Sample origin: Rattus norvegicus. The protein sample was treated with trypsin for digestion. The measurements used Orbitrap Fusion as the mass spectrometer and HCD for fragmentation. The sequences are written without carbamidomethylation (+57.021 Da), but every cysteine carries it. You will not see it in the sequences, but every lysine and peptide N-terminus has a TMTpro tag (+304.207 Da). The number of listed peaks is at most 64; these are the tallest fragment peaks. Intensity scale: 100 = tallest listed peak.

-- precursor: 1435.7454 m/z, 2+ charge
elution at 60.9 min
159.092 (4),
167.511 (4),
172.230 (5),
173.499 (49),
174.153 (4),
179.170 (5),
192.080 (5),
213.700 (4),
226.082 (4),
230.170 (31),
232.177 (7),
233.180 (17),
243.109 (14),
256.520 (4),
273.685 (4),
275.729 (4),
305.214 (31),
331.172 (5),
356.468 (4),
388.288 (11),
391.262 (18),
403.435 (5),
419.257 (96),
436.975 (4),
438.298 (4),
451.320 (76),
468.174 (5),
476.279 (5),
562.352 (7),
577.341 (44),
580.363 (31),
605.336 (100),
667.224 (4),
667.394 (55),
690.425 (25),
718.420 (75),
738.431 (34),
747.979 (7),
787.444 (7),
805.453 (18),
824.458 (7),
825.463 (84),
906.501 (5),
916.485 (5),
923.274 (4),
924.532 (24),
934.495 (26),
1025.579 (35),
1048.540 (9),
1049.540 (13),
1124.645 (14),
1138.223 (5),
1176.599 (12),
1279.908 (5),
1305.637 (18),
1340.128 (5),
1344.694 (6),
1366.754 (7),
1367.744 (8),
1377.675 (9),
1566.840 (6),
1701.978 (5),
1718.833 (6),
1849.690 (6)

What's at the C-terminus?
Lysine, written K.

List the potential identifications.
NWISENQEAQNQVTVSASEK
How sure: very strong

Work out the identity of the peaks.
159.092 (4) [immonium W],
167.511 (4) [?],
172.230 (5) [?],
173.499 (49) [?],
174.153 (4) [?],
179.170 (5) [?],
192.080 (5) [?],
213.700 (4) [?],
226.082 (4) [?],
230.170 (31) [?],
232.177 (7) [?],
233.180 (17) [?],
243.109 (14) [int(NQ)],
256.520 (4) [?],
273.685 (4) [?],
275.729 (4) [?],
305.214 (31) [whole tag],
331.172 (5) [?],
356.468 (4) [?],
388.288 (11) [?],
391.262 (18) [a1],
403.435 (5) [?],
419.257 (96) [b1],
436.975 (4) [?],
438.298 (4) [?],
451.320 (76) [y1],
468.174 (5) [?],
476.279 (5) [?],
562.352 (7) [y2-H2O],
577.341 (44) [a2],
580.363 (31) [y2],
605.336 (100) [b2],
667.224 (4) [?],
667.394 (55) [y3],
690.425 (25) [a3],
718.420 (75) [b3],
738.431 (34) [y4],
747.979 (7) [?],
787.444 (7) [b4-H2O],
805.453 (18) [b4],
824.458 (7) [?],
825.463 (84) [y5],
906.501 (5) [a5],
916.485 (5) [b5-H2O],
923.274 (4) [?],
924.532 (24) [y6],
934.495 (26) [b5],
1025.579 (35) [y7],
1048.540 (9) [b6],
1049.540 (13) [?],
1124.645 (14) [y8],
1138.223 (5) [?],
1176.599 (12) [b7],
1279.908 (5) [?],
1305.637 (18) [b8],
1340.128 (5) [?],
1344.694 (6) [?],
1366.754 (7) [y10],
1367.744 (8) [?],
1377.675 (9) [?],
1566.840 (6) [?],
1701.978 (5) [?],
1718.833 (6) [?],
1849.690 (6) [?]